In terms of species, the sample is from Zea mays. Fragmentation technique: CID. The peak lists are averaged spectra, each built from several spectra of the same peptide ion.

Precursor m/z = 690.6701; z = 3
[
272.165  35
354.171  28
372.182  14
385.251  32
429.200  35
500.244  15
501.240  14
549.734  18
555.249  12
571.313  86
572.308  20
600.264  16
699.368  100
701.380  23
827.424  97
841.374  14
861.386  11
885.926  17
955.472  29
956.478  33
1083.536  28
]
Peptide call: AAASAGASGSQQQQQQGELPR - 99%
Explained intensity: 84%
Bonds covered: 10 of 20
Stretches of unproven order: A1-A5, S8-Q12, G17-E18, P20-R21
Fragment matches: y(2) 272.165, y(3) 385.251, y(5) 571.313, y(6) 699.368, y(7) 827.424, y(8) 955.472, y(9) 1083.536, b(5) 372.182, b(6) 429.200, b(7) 500.244, b(5)-H2O 354.171, b(11)-H2O 841.374, y(5)+i 572.308, y(8)+i 956.478